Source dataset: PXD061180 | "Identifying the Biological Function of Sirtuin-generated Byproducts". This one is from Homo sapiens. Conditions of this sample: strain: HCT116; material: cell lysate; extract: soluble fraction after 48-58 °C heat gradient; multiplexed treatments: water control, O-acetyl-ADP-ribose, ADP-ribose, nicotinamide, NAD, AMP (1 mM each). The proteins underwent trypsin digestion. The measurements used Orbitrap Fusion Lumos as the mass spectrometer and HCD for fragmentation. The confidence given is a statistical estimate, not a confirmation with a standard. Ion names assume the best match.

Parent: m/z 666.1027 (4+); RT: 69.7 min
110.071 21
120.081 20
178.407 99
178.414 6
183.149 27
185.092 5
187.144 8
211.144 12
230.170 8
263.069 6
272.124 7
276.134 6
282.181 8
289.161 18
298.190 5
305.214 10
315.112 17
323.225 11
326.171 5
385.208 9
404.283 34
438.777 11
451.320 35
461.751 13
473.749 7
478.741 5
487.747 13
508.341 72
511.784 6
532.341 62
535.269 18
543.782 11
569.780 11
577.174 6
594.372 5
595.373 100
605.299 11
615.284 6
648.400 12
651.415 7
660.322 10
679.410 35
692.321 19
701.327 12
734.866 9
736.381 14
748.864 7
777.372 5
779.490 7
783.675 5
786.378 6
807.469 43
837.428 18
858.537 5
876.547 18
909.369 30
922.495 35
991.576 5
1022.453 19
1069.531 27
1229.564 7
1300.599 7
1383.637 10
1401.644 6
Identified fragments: 451.32 -> y(1), 508.34 -> y(2), 595.37 -> y(3), 298.19 -> y(3)^2+, 779.49 -> y(5), 876.55 -> y(6), 438.78 -> y(6)^2+, 991.58 -> y(7), 404.28 -> b(1), 532.34 -> b(2), 679.41 -> b(3), 807.47 -> b(4), 922.50 -> b(5), 1069.53 -> b(6), 1229.56 -> b(7), 1300.60 -> b(8), 1401.64 -> b(9), 648.40 -> y(4)-H2O, 858.54 -> y(6)-H2O, 1383.64 -> b(9)-H2O, 651.42 -> a(3), 183.15 -> PL-CO internal, 211.14 -> PL internal, 263.07 -> DM(+15.99) internal, 272.12 -> GVD internal, 276.13 -> QF internal, 282.18 -> PLA internal, 326.17 -> DPL internal, 385.21 -> IGVD internal, 120.08 -> imm(F), 305.21 -> cleaved tag
ID: (+304.21)-VQFQDM(+15.99)C(+57.02)ATIGVDPLASGK(+304.21) (prob. 99%)
Molecular formula: C103[13C]14H191N25[15N]4O36S2
Monoisotopic mass: 2660.3799 Da
Precursor error: +0.7 ppm
Matched intensity: 59%
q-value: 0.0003
Protein match: Vacuolar-sorting protein SNF8 (SNF8, Q96H20)
Residues: 66-84
Neutral mass: 2660.382 Da
Order taken from the database: I10-V12, L15-A16